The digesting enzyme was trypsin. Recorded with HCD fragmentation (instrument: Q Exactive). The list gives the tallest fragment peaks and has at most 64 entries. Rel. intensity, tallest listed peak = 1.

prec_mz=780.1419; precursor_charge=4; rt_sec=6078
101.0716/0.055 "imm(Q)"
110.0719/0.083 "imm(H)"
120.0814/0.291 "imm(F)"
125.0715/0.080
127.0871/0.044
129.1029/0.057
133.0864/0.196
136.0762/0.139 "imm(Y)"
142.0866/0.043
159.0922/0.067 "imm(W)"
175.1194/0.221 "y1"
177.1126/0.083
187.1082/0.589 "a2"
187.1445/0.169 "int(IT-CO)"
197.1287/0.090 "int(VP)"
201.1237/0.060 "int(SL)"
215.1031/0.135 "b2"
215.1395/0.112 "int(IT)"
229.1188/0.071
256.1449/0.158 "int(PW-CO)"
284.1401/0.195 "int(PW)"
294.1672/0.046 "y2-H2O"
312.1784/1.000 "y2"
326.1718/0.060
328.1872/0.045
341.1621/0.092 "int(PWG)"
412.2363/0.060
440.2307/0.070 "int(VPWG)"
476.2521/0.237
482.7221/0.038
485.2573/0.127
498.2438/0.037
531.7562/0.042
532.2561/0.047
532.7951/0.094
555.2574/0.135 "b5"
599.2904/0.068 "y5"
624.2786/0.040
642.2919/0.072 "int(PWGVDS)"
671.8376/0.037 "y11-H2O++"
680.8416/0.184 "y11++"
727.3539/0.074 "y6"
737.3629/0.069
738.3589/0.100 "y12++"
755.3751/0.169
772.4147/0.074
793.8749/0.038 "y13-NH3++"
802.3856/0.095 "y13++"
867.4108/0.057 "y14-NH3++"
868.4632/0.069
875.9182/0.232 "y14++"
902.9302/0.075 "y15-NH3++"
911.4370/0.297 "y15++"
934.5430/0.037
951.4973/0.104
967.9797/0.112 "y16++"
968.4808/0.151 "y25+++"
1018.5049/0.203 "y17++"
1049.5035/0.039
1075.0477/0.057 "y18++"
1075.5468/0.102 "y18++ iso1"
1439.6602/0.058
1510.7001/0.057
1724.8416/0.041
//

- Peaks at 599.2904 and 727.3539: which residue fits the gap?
  Between the peaks lies a gap of 128.0635, matching glutamine (Q), for which the residue mass is 128.0586.

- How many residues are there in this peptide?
  Its length is 27 residues.

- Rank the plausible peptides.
  DVPWGVDSLITLAFQDQRYSVQTADHR (0.99)

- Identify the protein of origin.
  Fascin (FSCN1, Q16658), residues 168 to 194.

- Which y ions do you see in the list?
  y1, y2, y5, y6, y11, y12, y13, y14, y15, y16, y17, y18 and y25.